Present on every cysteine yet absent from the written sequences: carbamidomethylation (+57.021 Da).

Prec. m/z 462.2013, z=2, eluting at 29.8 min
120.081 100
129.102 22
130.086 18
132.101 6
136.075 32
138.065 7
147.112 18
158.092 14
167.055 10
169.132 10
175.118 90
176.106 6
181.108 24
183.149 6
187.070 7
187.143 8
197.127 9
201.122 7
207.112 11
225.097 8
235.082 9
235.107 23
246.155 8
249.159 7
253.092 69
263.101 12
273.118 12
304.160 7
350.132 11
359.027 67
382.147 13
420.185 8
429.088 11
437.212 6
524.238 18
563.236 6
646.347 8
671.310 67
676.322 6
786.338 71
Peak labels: 175.118 = y1 +R, 437.212 = y3 +FD, 524.238 = y4 +S, 671.310 = y5 +F, 786.338 = y6 +D, 253.092 = b2 +HD, 158.092 = y1-NH3, 273.118 = y2-NH3, 420.185 = y3-NH3, 235.082 = b2-H2O, 382.147 = b3-H2O, 225.097 = a2, 207.112 = internal-FS-CO, 235.107 = internal-FS, 263.101 = internal-DF, 350.132 = internal-DFS, 120.081 = immonium F
Peptide call: HDFSFDR - very high
Molecular formula: C41H54N12O13
Error: -5.7 ppm
Intensity explained: 64%
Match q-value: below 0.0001
Residues the ladder does not order: F5-D6

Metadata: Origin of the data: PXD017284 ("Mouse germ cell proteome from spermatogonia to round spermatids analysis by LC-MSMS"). Taxon: Mus musculus. Proteomic profiling of mouse male germ cells isolated at nine sub-stages of spermatogenesis, from spermatogonia through meiosis to round spermatids. Each sample's peptides were split into five high-pH fractions and each fraction was analysed three times. Sample conditions: material: male germ cells; fraction: fraction 1. The digesting enzyme was trypsin. Precursors were fragmented using HCD; instrument: Q Exactive HF.